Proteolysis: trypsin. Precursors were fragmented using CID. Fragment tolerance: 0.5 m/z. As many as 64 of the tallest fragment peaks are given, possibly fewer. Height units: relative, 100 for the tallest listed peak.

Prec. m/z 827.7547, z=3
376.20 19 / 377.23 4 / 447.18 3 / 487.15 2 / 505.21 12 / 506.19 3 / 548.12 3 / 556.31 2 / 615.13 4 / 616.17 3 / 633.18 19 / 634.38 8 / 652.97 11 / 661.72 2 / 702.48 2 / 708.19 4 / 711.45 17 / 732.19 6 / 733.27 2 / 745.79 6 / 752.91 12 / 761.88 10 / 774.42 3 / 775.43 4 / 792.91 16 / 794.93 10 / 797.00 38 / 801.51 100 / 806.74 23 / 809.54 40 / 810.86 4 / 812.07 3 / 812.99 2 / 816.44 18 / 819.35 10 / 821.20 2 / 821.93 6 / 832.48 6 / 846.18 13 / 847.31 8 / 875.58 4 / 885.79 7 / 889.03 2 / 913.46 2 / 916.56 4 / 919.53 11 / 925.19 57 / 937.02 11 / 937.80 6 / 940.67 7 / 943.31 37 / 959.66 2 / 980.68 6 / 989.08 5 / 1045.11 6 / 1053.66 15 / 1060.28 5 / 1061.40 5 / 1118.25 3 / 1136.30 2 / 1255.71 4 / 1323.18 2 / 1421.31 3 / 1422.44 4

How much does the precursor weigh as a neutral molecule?
From (m/z − 1.00728) × 3 we get 2480.242 Da.

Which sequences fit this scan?
(+229.16)-TDNESSEGSWVTLNVQEK(+229.16)
Conf.: 0.99

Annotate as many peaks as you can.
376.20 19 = y1 / 377.23 4 = y1 M+1 / 447.18 3 = unassigned / 487.15 2 = y2-H2O / 505.21 12 = y2 / 506.19 3 = y2 M+1 / 548.12 3 = unassigned / 556.31 2 = unassigned / 615.13 4 = unassigned / 616.17 3 = unassigned / 633.18 19 = y3 / 634.38 8 = unassigned / 652.97 11 = b10-H2O^2 / 661.72 2 = b10^2 / 702.48 2 = unassigned / 708.19 4 = unassigned / 711.45 17 = b11^2 / 732.19 6 = y4 / 733.27 2 = y4 M+1 / 745.79 6 = unassigned / 752.91 12 = b12-H2O^2 / 761.88 10 = b12^2 / 774.42 3 = unassigned / 775.43 4 = unassigned / 792.91 16 = unassigned / 794.93 10 = unassigned / 797.00 38 = unassigned / 801.51 100 = unassigned / 806.74 23 = unassigned / 809.54 40 = b13-H2O^2 or y12^2 / 810.86 4 = unassigned / 812.07 3 = unassigned / 812.99 2 = unassigned / 816.44 18 = unassigned / 819.35 10 = unassigned / 821.20 2 = unassigned / 821.93 6 = unassigned / 832.48 6 = unassigned / 846.18 13 = y5 or b6-NH3 / 847.31 8 = unassigned / 875.58 4 = unassigned / 885.79 7 = unassigned / 889.03 2 = unassigned / 913.46 2 = unassigned / 916.56 4 = unassigned / 919.53 11 = unassigned / 925.19 57 = b15^2 / 937.02 11 = unassigned / 937.80 6 = unassigned / 940.67 7 = unassigned / 943.31 37 = unassigned / 959.66 2 = unassigned / 980.68 6 = unassigned / 989.08 5 = b16^2 / 1045.11 6 = unassigned / 1053.66 15 = b17^2 / 1060.28 5 = unassigned / 1061.40 5 = unassigned / 1118.25 3 = unassigned / 1136.30 2 = b9 / 1255.71 4 = unassigned / 1323.18 2 = unassigned / 1421.31 3 = unassigned / 1422.44 4 = unassigned